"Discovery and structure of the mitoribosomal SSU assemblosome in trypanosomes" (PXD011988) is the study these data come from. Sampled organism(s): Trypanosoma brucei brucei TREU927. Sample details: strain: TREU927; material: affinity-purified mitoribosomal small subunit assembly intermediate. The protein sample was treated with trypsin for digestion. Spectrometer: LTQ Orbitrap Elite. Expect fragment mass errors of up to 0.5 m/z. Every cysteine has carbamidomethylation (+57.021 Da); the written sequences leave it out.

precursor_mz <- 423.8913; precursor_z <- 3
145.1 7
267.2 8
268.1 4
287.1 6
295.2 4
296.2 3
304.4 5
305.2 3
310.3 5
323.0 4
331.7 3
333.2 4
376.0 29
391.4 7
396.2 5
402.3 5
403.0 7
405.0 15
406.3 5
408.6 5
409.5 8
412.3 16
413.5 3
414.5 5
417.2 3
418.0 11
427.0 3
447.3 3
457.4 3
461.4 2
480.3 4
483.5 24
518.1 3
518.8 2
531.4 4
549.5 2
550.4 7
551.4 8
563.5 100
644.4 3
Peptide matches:
  GSCLAHIEALAK (confidence 99%)
Elemental formula: C54H92N16O17S; Calculated monoisotopic mass: 1268.6547 Da; Mass error: -2.1 ppm; Matched intensity: 57%; Bonds covered: 7 of 11; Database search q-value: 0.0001; Protein's organism: Trypanosoma brucei; Observed mass: 1268.652 Da; Order not shown by the fragments: L4-A5, A9-K12
Assignments: 145.1 [b2], 287.1 [b3-H2O], 376.0 [y10^3], 391.4 [y7^2], 402.3 [y4], 405.0 [y11^3], 483.5 [y9^2], 531.4 [y5], 563.5 [y10^2], 644.4 [y6]